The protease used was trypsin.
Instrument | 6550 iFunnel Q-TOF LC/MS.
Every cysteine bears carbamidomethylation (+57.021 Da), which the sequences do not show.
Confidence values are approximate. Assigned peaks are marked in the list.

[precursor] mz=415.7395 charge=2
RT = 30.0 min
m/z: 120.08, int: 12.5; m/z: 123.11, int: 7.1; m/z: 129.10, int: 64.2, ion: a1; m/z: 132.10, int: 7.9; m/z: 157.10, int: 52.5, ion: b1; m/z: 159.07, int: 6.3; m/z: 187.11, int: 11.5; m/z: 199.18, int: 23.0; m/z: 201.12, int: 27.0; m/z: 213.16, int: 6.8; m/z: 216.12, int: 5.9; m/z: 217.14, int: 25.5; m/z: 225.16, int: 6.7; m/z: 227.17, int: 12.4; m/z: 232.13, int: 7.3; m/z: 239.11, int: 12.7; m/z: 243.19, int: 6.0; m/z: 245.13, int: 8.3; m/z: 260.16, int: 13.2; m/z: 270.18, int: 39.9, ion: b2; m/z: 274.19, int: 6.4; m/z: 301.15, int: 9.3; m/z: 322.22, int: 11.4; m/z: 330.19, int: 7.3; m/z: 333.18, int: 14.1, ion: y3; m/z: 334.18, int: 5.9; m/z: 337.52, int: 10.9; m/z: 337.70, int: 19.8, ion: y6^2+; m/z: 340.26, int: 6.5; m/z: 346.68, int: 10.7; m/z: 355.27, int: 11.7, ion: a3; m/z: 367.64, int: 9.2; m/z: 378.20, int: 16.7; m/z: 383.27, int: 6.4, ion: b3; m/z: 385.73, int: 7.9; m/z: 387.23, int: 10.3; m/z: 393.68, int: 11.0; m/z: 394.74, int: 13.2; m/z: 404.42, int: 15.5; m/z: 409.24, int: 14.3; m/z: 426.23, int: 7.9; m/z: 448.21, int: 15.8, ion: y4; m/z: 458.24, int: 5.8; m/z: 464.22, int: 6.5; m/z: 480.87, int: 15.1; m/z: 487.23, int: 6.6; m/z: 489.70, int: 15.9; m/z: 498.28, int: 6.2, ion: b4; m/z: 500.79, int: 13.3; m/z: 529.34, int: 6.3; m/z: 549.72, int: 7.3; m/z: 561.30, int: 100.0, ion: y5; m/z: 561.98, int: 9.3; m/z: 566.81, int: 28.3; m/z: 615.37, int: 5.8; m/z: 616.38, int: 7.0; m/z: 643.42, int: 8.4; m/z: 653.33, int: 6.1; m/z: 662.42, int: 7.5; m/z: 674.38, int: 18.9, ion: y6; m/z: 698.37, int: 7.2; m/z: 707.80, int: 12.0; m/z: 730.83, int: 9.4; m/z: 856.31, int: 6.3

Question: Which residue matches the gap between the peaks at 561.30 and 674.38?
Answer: Between the peaks lies a gap of 113.08, matching leucine or isoleucine (L/I), for which the residue mass is 113.08.

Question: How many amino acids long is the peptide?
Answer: The peptide has 7 residues.

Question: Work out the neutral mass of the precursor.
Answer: Applying (m/z − 1.00728) × 2 yields 829.464 Da.

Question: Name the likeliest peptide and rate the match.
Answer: (carb)-LILDSAR
Confidence: 0.85